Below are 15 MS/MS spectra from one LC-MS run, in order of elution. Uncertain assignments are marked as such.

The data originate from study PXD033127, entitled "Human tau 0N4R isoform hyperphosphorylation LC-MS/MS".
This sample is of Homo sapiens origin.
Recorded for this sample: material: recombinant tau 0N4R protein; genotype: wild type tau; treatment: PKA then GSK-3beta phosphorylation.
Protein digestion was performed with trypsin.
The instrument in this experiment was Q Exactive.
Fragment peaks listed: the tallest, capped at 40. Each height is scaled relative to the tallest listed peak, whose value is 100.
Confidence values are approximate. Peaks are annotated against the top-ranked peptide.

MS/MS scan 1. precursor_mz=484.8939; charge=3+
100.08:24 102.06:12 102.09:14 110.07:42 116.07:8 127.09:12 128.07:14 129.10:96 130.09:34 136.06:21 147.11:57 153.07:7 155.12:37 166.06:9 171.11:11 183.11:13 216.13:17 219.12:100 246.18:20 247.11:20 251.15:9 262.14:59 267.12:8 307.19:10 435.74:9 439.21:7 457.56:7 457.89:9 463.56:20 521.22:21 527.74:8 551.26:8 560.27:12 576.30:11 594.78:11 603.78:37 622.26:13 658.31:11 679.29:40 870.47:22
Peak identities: y1 at 147.11, y2 at 262.14, y5 at 521.22, y6 at 622.26, y7 at 679.29, y11^2+ at 560.27, y12^2+ at 603.78, b2 at 247.11, y1-H2O at 129.10, y1-NH3 at 130.09, y11-H2O^2+ at 551.26, y12-H2O^2+ at 594.78, b2-CH4SO at 183.11, a2 at 219.12, precursor-CH4SO^3+ at 463.56, internal SK at 216.13
Likeliest peptide: M[Oxidation]VSKS[Dehydrated]KDGTGSDDK
Probability correct: 0.40
Alternative assignments: M[Oxidation]VSKSKD[Dehydrated]GTGSDDK (0.35); M[Oxidation]VS[Dehydrated]KSKDGTGSDDK (0.05)

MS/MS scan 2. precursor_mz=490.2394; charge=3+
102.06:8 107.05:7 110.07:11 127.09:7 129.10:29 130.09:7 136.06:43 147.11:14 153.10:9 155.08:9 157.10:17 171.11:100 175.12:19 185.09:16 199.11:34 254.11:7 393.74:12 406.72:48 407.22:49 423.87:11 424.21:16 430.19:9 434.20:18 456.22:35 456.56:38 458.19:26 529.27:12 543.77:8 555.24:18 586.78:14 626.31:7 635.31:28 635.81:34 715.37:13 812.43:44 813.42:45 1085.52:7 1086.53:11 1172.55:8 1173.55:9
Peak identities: y1 at 175.12, y4 at 434.20, y7 at 813.42, y7^2+ at 407.22, y10 at 1086.53, y10^2+ at 543.77, y11 at 1173.55, y12^2+ at 635.81, y12^3+ at 424.21, y13^3+ at 456.56, b2 at 199.11, a2 at 171.11, internal PSSGE at 458.19, internal PPSSGE at 555.24, E immonium at 102.06
Likeliest peptide: TPPSSGEPPK[Carbamidomethyl]SGDR
Probability correct: 0.40

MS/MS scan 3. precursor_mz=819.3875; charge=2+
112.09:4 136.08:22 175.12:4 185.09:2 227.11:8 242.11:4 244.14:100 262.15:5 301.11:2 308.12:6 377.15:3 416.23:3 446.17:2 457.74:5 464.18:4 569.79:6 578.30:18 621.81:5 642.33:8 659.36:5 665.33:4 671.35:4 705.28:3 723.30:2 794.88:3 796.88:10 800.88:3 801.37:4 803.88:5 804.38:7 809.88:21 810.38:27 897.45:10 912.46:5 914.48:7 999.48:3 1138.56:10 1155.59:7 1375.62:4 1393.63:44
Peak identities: y1 at 175.12, y2 at 262.15, y6 at 659.36, y9 at 914.48, y9^2+ at 457.74, y12 at 1155.59, y12^2+ at 578.30, y13^2+ at 621.81, y14^2+ at 665.33, b3 at 308.12, b8 at 723.30, b15 at 1375.62, y2-H2O at 244.14, y6-NH3 at 642.33, y9-NH3 at 897.45, y12-NH3 at 1138.56, y12-NH3^2+ at 569.79, b4-H2O at 377.15, b5-H2O at 464.18, b8-H2O at 705.28, precursor-H2O^2+ at 809.88, precursor-NH3^2+ at 810.38, internal SP at 185.09, internal SPG at 242.11, R-NH3 immonium at 112.09, Y immonium at 136.08
Likeliest peptide: SGYSSPGSPGTPGSRSR with an M+1 precursor
Probability correct: 0.90

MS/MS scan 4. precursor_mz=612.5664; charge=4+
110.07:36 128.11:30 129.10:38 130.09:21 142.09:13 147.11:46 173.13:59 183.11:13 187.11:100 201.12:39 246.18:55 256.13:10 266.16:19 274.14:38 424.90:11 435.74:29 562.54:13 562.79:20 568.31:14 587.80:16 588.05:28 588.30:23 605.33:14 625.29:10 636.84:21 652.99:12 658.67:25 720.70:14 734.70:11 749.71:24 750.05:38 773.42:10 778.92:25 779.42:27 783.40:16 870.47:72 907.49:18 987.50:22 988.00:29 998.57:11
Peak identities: y1 at 147.11, y2 at 246.18, y8 at 773.42, y9 at 870.47, y9^2+ at 435.74, y10 at 998.57, y11^2+ at 568.31, y12^2+ at 636.84, y12^3+ at 424.90, y15^2+ at 778.92, y18^2+ at 907.49, y18^3+ at 605.33, y20^3+ at 720.70, y21^3+ at 749.71, y21^4+ at 562.54, y22^3+ at 783.40, y22^4+ at 587.80, b2 at 201.12, b21^3+ at 734.70, y1-H2O at 129.10, y1-NH3 at 130.09, b2-H2O at 183.11, a2 at 173.13, internal SK[Carboxymethyl]-H2O at 256.13, internal HK at 266.16, internal SK[Carboxymethyl] at 274.14, H immonium at 110.07, y21^4+ M+1 at 562.79, y22^4+ M+1 at 588.05, y22^4+ M+2 at 588.30, y21^3+ M+1 at 750.05, y15^2+ M+1 at 779.42
Likeliest peptide: VTSK[Carboxymethyl]C[Carbamidomethyl]GSLGNIHHKPGGGQVEVK
Probability correct: 0.75

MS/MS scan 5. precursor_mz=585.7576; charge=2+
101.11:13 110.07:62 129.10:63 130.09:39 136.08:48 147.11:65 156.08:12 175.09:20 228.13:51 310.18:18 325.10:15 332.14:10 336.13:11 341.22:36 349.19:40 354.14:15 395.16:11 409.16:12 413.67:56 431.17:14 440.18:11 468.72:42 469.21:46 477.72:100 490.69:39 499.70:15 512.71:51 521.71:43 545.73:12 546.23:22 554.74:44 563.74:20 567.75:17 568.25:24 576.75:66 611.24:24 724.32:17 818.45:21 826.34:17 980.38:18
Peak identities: y1 at 147.11, y2 at 310.18, y8^2+ at 477.72, b3 at 354.14, b6^2+ at 325.10, b8^2+ at 431.17, b9^2+ at 512.71, y1-H2O at 129.10, y1-NH3 at 130.09, y8-H2O^2+ at 468.72, b3-H2O at 336.13, precursor-H2O^2+ at 576.75, K immonium at 101.11, H immonium at 110.07, Y immonium at 136.08
Likeliest peptide: TDHGAEIVYK with a calcium ion in place of two protons (+37.947 Da); the site is not settled
Probability correct: 0.90

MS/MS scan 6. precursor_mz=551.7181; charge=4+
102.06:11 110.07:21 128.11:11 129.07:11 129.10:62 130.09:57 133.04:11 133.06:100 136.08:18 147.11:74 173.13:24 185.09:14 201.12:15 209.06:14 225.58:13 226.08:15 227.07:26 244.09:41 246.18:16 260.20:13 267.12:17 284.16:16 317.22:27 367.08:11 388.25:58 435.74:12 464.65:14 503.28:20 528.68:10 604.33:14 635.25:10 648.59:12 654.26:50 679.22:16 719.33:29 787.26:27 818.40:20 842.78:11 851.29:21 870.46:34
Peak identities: none made
Likeliest peptide: no confident match

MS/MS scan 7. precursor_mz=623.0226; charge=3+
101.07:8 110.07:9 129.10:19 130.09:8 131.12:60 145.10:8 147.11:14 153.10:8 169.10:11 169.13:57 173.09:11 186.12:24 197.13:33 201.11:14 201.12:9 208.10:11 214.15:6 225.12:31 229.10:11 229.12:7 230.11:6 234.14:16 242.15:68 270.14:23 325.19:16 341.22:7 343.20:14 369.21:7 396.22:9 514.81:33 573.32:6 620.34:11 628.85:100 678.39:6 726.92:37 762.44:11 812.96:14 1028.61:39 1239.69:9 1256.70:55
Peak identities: y1 at 147.11, y2 at 234.14, y9 at 1028.61, y9^2+ at 514.81, y11 at 1256.70, y11^2+ at 628.85, y12^2+ at 678.39, y13^2+ at 726.92, y14^2+ at 762.44, y15^2+ at 812.96, b2 at 242.15, b3 at 343.20, y1-H2O at 129.10, y1-NH3 at 130.09, y11-NH3^2+ at 620.34, b2-NH3 at 225.12, b3-H2O at 325.19, b4-H2O at 396.22, a2 at 214.15, internal TA-CO at 145.10, internal AP at 169.10, internal PV-CO at 169.13, internal TA at 173.09, internal PV at 197.13, internal PM-CO at 201.11, internal DL-CO at 201.12, internal PM at 229.10, internal DL at 229.12, internal QT at 230.11, internal TAP at 270.14, internal TAPV at 369.21, Q immonium at 101.07
Likeliest peptide: LQTAPVPMPDLKNVKSK with an M+1 precursor
Probability correct: 0.99

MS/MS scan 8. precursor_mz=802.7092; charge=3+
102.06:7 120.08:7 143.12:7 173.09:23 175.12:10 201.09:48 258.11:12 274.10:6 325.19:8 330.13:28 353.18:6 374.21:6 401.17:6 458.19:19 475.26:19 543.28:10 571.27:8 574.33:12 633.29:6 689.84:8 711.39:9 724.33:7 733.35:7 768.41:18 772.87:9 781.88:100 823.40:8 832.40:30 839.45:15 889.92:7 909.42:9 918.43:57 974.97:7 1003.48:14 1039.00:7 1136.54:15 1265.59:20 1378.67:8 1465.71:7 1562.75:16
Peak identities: y1 at 175.12, y3 at 374.21, y4 at 475.26, y5 at 574.33, y6 at 711.39, y7 at 768.41, y8 at 839.45, y11 at 1136.54, y12 at 1265.59, y12^2+ at 633.29, y13 at 1378.67, y13^2+ at 689.84, y14 at 1465.71, y14^2+ at 733.35, y15 at 1562.75, y15^2+ at 781.88, y16^2+ at 832.40, y17^2+ at 889.92, y18^2+ at 918.43, y19^2+ at 974.97, y20^2+ at 1003.48, y21^2+ at 1039.00, b2 at 201.09, b3 at 330.13, b4 at 401.17, b5 at 458.19, b6 at 571.27, y15-H2O^2+ at 772.87, y16-H2O^2+ at 823.40, y18-H2O^2+ at 909.42, a2 at 173.09, a6 at 543.28, internal EAG at 258.11, internal GDT at 274.10, E immonium at 102.06
Likeliest peptide: AEEAGIGDTPSLEDE[Dehydrated]AAGHVTQAR
Probability correct: 0.45
Alternative assignments: AEEAGIGDTPSLED[Dehydrated]EAAGHVTQAR (0.40)

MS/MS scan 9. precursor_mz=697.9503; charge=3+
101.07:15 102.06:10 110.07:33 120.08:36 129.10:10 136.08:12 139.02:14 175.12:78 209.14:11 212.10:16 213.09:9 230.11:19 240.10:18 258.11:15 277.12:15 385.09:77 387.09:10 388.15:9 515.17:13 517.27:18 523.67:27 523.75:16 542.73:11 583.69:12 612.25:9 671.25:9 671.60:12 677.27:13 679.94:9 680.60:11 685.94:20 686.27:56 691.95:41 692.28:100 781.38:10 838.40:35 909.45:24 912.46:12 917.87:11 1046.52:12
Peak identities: y1 at 175.12, y5 at 517.27, y7 at 781.38, y8 at 838.40, y9 at 909.45, y10^2+ at 523.75, y16^2+ at 917.87, y16^3+ at 612.25, b2 at 258.11, b2-H2O at 240.10, b3-NH3 at 388.15, b9-NH3^2+ at 583.69, a1 at 101.07, a2 at 230.11, precursor-H2O^3+ at 691.95, precursor-NH3^3+ at 692.28, internal EF at 277.12, E immonium at 102.06, H immonium at 110.07, F immonium at 120.08, Y immonium at 136.08
Likeliest peptide: QEFEVMEDHAGTYGLGDR with a calcium ion in place of two protons (+37.947 Da) (unlocalised)
Probability correct: 0.40

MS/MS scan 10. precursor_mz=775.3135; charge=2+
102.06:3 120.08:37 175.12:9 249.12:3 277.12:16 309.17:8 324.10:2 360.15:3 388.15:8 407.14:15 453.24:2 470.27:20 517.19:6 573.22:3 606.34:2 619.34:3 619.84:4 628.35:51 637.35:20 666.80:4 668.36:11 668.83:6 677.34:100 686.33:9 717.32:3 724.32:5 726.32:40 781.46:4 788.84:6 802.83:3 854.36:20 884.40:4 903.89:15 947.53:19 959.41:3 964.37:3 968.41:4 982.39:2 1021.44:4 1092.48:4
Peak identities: y1 at 175.12, y4 at 470.27, y7 at 781.46, b2 at 324.10, y4-NH3 at 453.24, y9-H3PO4 at 947.53, b3-H3PO4 at 407.14, b8-H3PO4 at 982.39, precursor-H3PO4^2+ at 726.32
Likeliest peptide: S[Phospho]RT[Phospho]PS[Phospho]LPTPPTR
Probability correct: 0.95

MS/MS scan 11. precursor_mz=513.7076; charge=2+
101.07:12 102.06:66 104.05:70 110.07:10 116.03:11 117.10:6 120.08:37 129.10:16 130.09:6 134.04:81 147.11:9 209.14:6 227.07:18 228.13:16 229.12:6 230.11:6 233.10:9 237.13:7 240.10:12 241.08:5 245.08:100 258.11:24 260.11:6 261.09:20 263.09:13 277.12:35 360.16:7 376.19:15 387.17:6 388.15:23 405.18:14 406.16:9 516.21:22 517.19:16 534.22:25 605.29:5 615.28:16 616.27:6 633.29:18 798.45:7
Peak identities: y1 at 134.04, y2 at 263.09, b2 at 258.11, b3 at 405.18, b4 at 534.22, b5 at 633.29, y1-H2O at 116.03, y2-H2O at 245.08, b2-H2O at 240.10, b2-NH3 at 241.08, b3-H2O at 387.17, b3-NH3 at 388.15, b4-H2O at 516.21, b4-NH3 at 517.19, b5-H2O at 615.28, a1 at 101.07, a2 at 230.11, a5 at 605.29, internal EV at 229.12, internal ME-CO at 233.10, internal ME at 261.09, internal EF at 277.12, internal FEV at 376.19, internal EFE at 406.16, E immonium at 102.06, M immonium at 104.05, F immonium at 120.08
Likeliest peptide: QEFEVMED
Probability correct: 0.99

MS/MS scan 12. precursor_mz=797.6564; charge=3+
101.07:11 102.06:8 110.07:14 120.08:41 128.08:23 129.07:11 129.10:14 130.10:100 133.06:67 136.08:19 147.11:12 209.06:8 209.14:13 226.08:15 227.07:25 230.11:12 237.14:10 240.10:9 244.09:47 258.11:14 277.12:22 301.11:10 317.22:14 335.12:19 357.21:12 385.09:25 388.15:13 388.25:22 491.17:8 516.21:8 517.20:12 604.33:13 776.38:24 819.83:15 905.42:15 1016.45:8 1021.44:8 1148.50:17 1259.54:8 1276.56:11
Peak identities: y1 at 147.11, y3 at 317.22, y4 at 388.25, y6 at 604.33, y8 at 776.38, y9 at 905.42, y11 at 1148.50, y12 at 1276.56, y1-H2O at 129.10, y10-NH3 at 1016.45, y12-NH3 at 1259.54, internal DAG at 244.09, internal DQG at 301.11, Q immonium at 101.07, E immonium at 102.06, H immonium at 110.07, Y immonium at 136.08
Likeliest peptide: KDQGGYT[Phospho]M[Oxidation]HQDQEGDTDAGLK with an M+1 precursor
Probability correct: 0.45
Alternative assignments: KDQGGY[Phospho]TM[Oxidation]HQDQEGDTDAGLK with an M+1 precursor (0.40)

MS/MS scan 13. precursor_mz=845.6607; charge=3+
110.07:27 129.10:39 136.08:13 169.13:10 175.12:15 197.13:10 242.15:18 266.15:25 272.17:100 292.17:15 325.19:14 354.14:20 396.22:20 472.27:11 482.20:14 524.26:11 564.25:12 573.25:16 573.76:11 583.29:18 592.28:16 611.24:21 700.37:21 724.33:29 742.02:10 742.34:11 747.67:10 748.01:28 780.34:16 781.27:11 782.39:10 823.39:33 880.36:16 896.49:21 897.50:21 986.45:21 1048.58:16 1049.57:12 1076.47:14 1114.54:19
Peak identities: y1 at 175.12, y2 at 272.17, b3 at 354.14, b5 at 482.20, b6 at 611.24, b7 at 724.33, b8 at 823.39, y8-H3PO4 at 880.36, y10-H3PO4 at 1076.47, H immonium at 110.07, Y immonium at 136.08
Likeliest peptide: TDHGAEIVY[Phospho]KS[Phospho]PVVS[Phospho]GDTS[Phospho]PR
Probability correct: 0.25
Alternative assignments: TDHGAEIVYKS[Phospho]PVVS[Phospho]GDT[Phospho]S[Phospho]PR (0.25); TDHGAEIVY[Phospho]KS[Phospho]PVVSGDT[Phospho]S[Phospho]PR (0.10)

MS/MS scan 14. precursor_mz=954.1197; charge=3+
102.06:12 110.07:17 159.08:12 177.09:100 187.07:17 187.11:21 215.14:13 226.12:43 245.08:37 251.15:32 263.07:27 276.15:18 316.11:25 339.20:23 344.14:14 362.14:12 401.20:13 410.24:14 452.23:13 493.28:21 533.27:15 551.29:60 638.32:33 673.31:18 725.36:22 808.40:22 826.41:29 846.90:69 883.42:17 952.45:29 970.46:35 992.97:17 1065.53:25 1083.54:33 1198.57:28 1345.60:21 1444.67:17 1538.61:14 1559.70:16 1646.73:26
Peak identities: y2 at 177.09, y3 at 276.15, b2 at 251.15, b4 at 452.23, b5 at 551.29, b6 at 638.32, b7 at 725.36, b8 at 826.41, b9 at 883.42, b10 at 970.46, b11 at 1083.54, b12 at 1198.57, b13 at 1345.60, b13^2+ at 673.31, b14 at 1444.67, b15 at 1559.70, b16 at 1646.73, b19^2+ at 992.97, y2-H2O at 159.08, b8-H2O at 808.40, b10-H2O at 952.45, b11-H2O at 1065.53, b11-H2O^2+ at 533.27, internal AD at 187.07, internal VS at 187.11, internal TL at 215.14, internal PQ at 226.12, internal DE at 245.08, internal DM[Oxidation] at 263.07, internal ADE at 316.11, internal PQL at 339.20, internal DEV at 344.14, internal DM[Oxidation]V at 362.14, internal TLAD at 401.20, internal PQLA at 410.24, E immonium at 102.06, H immonium at 110.07
Likeliest peptide: HLSNVSSTGSIDM[Oxidation]VDSPQLATLADEVSA
Probability correct: 0.99

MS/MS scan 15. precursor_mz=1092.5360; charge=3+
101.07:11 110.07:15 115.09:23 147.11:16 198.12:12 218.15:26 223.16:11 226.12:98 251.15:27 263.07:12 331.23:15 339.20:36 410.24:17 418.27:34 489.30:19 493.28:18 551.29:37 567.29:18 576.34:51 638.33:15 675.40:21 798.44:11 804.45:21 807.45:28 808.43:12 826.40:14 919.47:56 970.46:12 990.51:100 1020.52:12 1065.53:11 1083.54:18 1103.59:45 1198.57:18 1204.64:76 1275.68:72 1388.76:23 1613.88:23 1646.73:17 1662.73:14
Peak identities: y1 at 147.11, y2 at 218.15, y3 at 331.23, y4 at 418.27, y5 at 489.30, y6 at 576.34, y7 at 675.40, y8 at 804.45, y9 at 919.47, y10 at 990.51, y11 at 1103.59, y12 at 1204.64, y13 at 1275.68, y14 at 1388.76, y16 at 1613.88, y16^2+ at 807.45, b2 at 251.15, b5 at 551.29, b6 at 638.33, b8 at 826.40, b10 at 970.46, b11 at 1083.54, b12 at 1198.57, b16 at 1662.73, y16-H2O^2+ at 798.44, b11-H2O at 1065.53, a2 at 223.16, internal PQ-CO at 198.12, internal PQ at 226.12, internal PQL at 339.20, internal PQLA at 410.24, Q immonium at 101.07, H immonium at 110.07
Likeliest peptide: HLSNVSSTGSIDM[Dioxidation]VDSPQLATLADEVSASLAK
Probability correct: 0.85